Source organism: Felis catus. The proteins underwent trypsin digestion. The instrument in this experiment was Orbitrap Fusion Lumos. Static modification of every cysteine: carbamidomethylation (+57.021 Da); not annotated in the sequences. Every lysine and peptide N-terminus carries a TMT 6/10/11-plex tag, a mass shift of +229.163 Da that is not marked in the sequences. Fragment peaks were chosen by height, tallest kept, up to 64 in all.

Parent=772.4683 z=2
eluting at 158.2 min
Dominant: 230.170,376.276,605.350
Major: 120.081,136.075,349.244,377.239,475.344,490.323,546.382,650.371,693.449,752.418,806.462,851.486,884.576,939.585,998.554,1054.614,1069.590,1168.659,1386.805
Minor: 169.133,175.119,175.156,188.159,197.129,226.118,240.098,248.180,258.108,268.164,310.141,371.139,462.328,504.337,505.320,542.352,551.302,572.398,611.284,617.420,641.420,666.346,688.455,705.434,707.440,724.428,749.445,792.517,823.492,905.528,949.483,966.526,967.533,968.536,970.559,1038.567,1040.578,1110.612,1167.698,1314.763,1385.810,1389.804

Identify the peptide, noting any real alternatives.
FLDFVFAVK (99%)

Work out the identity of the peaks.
{"120.08": "immonium F", "230.17": "intact tag", "349.24": "a1", "376.28": "y1", "377.24": "b1", "462.33": "a2", "475.34": "y2", "490.32": "b2", "546.38": "y3", "605.35": "b3", "693.45": "y4", "724.43": "a4", "752.42": "b4", "792.52": "y5", "823.49": "a5", "851.49": "b5", "939.59": "y6", "970.56": "a6", "998.55": "b6", "1054.61": "y7", "1069.59": "b7", "1167.70": "y8", "1168.66": "b8"}

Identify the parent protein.
Lysosome-associated membrane glycoprotein 2 (LAMP2, A0ABI7VVB5), residues 340 to 348.

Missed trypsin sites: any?
Zero.

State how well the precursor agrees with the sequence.
Calculated m/z 772.4681 implies an error of +0.3 ppm.

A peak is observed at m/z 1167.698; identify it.
Peak at m/z 1167.698, assigned y8: the last 8 residues (LDFVFAVK), charge 1+.